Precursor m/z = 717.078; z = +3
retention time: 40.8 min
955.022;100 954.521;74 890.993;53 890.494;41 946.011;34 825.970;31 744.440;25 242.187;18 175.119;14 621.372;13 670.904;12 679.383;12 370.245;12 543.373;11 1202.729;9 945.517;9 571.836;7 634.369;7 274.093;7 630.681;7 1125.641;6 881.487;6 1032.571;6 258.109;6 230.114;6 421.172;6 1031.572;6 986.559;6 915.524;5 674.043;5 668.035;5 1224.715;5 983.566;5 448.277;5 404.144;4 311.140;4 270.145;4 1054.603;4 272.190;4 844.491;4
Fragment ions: 175.119 is y1+ +R; 543.373 is y4+ +VIR; 272.190 is y4++; 571.836 is y10++; 621.372 is y11++ +V; 670.904 is y12++ +V; 744.440 is y13++ +F; 825.970 is y14++ +Y; 890.494 is y15++ +E; 954.521 is y16++ +Q; 679.383 is y17+++ +K; 242.187 is b2+ +LK; 370.245 is b3+ +Q; 983.566 is y8-NH3+; 1054.603 is y9-NH3+; 1125.641 is y10-NH3+; 1224.715 is y11-NH3+; 881.487 is y15-H2O++; 945.517 is y16-H2O++; 946.011 is y16-NH3++; 230.114 is internal QE-CO; 258.109 is internal QE; 311.140 is internal YF; 421.172 is internal QEY; 890.993 is y15++ M+1; 955.022 is y16++ M+1
Best hit: LKQEYFVVAATLQDVIRR
ID confidence: 99%
Cleavages seen: 10 of 17

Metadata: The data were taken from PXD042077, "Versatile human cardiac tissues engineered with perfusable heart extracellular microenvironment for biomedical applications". Source species: Sus scrofa domesticus. Recorded for this sample: material: decellularized heart extracellular matrix hydrogel. The digesting enzyme was trypsin. Spectra were recorded on Q Exactive HF using HCD fragmentation.